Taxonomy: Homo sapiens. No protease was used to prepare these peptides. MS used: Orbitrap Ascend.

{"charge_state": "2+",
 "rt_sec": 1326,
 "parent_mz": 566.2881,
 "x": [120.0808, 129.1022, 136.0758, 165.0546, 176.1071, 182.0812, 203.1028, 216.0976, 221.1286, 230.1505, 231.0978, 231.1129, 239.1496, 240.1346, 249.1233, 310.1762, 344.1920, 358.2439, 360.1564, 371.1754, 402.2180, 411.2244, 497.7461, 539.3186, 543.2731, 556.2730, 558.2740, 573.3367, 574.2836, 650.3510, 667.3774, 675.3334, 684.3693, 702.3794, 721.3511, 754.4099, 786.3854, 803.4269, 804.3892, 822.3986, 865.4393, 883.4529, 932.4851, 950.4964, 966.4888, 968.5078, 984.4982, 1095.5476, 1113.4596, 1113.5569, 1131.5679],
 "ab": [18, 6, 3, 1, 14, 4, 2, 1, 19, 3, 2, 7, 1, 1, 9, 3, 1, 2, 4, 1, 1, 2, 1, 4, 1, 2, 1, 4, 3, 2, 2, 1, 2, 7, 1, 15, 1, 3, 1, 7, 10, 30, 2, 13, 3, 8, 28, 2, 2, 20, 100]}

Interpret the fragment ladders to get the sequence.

The precursor at m/z 566.2881, charge 2+, has a neutral mass of 1130.562 Da.

y ions, from the C-terminus, starting at water plus a proton (19.018):
y1 182.0812: +163.0634 = Y
y2 310.1762: +128.0950 = K
y3 411.2244: +101.0482 = T
y4 539.3186: +128.0942 = K
y5 667.3774: +128.0588 = Q
y6 754.4099: +87.0325 = S
y7 883.4529: +129.0430 = E
y8 984.4982: +101.0453 = T
Subtracting the last y ion from MH+: 147.07 = F

b series, read from the N-terminus, starting from a proton (1.007):
b2 249.1233: +248.1160 = tentatively F + T, order unknown
b? 721.3511: +472.2278 = an unassigned stretch
b? 822.3986: +101.0475 = T
b? 950.4964: +128.0978 = K
Step from the last b ion to MH+ less water: 163.06 = Y

Spectrum assigned to FTESQKTKY (calc. 1130.561 Da).

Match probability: 0.99
Interpreted peaks: 1131.5679: prec, 883.4529: y(7), 984.4982: y(8), 221.1286: a(2), 120.0808: Imm-F, 754.4099: y(6), 950.4964: b(8), 865.4393: y(7)-H2O, 249.1233: b(2), 231.1129: b(2)-H2O, 822.3986: b(7), 360.1564: b(3)-H2O, 539.3186: y(4), 182.0812: y(1), 966.4888: y(8)-H2O, 310.1762: y(2), 136.0758: Imm-Y, 230.1505: KT internal, 231.0978: TE internal, 411.2244: y(3), 358.2439: KTK internal, 650.3510: y(5)-NH3, 667.3774: y(5), 932.4851: b(8)-H2O, 203.1028: TE-CO internal, 721.3511: b(6), 216.0976: SQ internal, 804.3892: b(7)-H2O, 344.1920: SQK internal